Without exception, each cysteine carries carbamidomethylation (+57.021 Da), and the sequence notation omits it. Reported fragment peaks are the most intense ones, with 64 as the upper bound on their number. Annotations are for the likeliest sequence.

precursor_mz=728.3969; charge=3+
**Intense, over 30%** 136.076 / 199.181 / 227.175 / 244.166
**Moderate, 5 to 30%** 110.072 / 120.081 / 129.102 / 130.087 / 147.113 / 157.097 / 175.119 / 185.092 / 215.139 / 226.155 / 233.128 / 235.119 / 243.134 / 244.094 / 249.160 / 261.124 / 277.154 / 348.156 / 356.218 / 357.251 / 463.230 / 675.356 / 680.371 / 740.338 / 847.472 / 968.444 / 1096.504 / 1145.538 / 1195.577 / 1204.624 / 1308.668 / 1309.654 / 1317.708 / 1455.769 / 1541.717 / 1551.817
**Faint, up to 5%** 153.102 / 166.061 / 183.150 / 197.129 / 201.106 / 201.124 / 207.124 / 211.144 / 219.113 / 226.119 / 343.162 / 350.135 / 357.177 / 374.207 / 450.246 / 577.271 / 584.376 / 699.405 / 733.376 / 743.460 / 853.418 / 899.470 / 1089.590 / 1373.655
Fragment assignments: 110.072 = imm(H), 129.102 = y1-H2O, 130.087 = y1-NH3, 136.076 = imm(Y), 147.113 = y1, 183.150 = internal LP-CO, 199.181 = a2, 207.124 = internal PH-CO, 211.144 = internal LP, 215.139 = internal LE-CO, 226.155 = y2-H2O, 227.175 = b2, 233.128 = internal YP-CO, 235.119 = internal PH, 243.134 = internal LE, 244.094 = internal DQ, 244.166 = y2, 249.160 = internal LY-CO, 261.124 = internal YP, 277.154 = internal LY, 343.162 = internal LDN, 356.218 = b3, 357.177 = internal IDQ, 357.251 = y3, 374.207 = internal LYP, 463.230 = internal PHLD, 577.271 = internal PHLDN, 584.376 = y5, 699.405 = y6, 740.338 = internal PHLDNY, 1089.590 = y9, 1204.624 = y10, 1317.708 = y11, 1551.817 = y13
First choice: LLELYPHLDNYIDQVLPK
Chance of being right: 99%
Elemental formula: C103H159N23O29
Calculated mass: 2182.1674 Da
Mass error: +0.7 ppm
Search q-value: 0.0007
Measured neutral mass: 2182.169 Da

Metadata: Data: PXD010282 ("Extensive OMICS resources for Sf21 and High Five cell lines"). The study covers Spodoptera frugiperda and Trichoplusia ni. Proteolysis was carried out with trypsin. Where isotope peaks gave a fragment's charge, it was converted to its singly charged m/z.